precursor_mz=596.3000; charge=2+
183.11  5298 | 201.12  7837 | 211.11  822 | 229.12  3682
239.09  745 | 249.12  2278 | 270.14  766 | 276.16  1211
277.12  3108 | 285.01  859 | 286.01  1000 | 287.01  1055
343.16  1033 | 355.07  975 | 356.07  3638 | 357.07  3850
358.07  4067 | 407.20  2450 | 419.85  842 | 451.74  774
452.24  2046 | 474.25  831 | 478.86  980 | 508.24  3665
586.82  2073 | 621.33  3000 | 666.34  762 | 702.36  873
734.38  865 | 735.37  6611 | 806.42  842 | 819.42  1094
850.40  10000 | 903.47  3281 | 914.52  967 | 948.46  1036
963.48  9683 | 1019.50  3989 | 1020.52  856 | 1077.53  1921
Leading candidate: Q[+0.9840]VLDNLTMEK
Assignment confidence: 99%
Next best: none found
Source protein: Keratin, type I cytoskeletal 9 (KRT9, P35527)
Location: 262-271
Precursor neutral mass: 1190.585 Da
Residues whose order the peaks leave open: Q1-V2, E9-K10
Labelled peaks: y7 (850.40) | y8 (963.48) | a2 (201.12) | y6 (735.37) | b2 (229.12) | y4 (508.24) | y5 (621.33) | y3 (407.20) | y2 (276.16) | internal LDN (343.16) | b2-18 (211.11) | b6-18 (666.34)

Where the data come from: Sample source (organism): Homo sapiens. The study characterises the protein content of microvesicles isolated from pooled human cerebrospinal fluid. Microvesicles from two CSF pools were separated by gel electrophoresis, and gel bands were analysed by high-sensitivity LC-MS/MS. Recorded for this sample: material: cerebrospinal fluid microvesicles. Digestion protease: trypsin. Fragmentation type: HCD.